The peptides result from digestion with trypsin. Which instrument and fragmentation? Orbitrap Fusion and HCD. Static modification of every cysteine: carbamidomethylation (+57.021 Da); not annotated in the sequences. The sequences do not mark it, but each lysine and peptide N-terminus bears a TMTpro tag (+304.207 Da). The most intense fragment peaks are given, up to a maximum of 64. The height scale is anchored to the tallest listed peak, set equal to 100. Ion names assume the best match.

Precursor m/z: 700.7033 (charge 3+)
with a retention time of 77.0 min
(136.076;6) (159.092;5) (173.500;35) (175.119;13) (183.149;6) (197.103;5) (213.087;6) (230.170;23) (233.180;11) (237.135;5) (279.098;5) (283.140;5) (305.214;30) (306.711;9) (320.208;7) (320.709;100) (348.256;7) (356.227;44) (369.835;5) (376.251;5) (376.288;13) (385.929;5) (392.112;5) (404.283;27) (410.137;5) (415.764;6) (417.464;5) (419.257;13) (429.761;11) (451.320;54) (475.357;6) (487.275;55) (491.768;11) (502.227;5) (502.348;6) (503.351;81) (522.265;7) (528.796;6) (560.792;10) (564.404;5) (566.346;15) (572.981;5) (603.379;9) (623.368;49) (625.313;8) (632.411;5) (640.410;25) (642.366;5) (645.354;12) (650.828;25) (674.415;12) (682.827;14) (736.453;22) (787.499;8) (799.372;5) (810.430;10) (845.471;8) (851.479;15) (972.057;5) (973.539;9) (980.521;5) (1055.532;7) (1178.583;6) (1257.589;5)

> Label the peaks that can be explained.
y1 451.320
y2 566.346
y3 623.368
y4 736.453
y5 851.479
y6 980.521
y11++ 799.372
b1 404.283
b2 503.351
b3 640.410
b3++ 320.709
b4++ 356.227
b5++ 429.761
b6 973.539
b6++ 487.275
b7++ 560.792
b8++ 625.313
b9++ 682.827
y8-CH4SO 1178.583
a1 376.288
a2 475.357
int VH 237.135
int DM[Oxidation]E 392.112
int FDM[Oxidation] 410.137
cleaved tag 305.214

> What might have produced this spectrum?
VVHAFDM[Oxidation]EDLGDK
Confidence in the match: 0.99

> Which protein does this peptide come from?
CDGSH iron-sulfur domain-containing protein 1 (Cisd1, B0K020), residues 56 to 68.

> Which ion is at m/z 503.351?
Identity of m/z 503.351: b2 - the first 2 residues (VV), charge 1+.